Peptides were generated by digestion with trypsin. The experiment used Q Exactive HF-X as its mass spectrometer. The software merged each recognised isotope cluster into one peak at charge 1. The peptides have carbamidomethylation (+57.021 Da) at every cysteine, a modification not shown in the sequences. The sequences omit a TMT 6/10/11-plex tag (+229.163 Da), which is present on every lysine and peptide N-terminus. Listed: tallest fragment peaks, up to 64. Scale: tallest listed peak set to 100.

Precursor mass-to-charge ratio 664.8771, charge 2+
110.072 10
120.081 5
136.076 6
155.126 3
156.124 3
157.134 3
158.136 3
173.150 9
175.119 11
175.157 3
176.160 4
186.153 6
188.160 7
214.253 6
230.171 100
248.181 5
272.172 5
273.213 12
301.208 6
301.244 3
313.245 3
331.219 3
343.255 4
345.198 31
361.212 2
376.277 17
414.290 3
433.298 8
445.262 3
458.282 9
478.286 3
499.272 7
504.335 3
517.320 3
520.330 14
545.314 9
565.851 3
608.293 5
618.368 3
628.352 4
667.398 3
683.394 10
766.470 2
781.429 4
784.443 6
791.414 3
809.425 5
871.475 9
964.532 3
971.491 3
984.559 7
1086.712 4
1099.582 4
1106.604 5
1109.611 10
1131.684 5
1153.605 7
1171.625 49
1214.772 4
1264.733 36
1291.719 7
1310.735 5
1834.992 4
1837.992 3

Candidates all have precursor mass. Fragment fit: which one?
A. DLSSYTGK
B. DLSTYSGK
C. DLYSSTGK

DLSTYSGK, candidate B.

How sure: very high
Peak identities:
230.171	tag ion
345.198	b1
376.277	y1
520.330	y3
683.394	y4
871.475	y6
545.314	b3
458.282	b2
433.298	y2
984.559	y7
136.076	immonium Y
784.443	y5
809.425	b5
628.352	b4-H2O
781.429	a5
517.320	a3
791.414	b5-H2O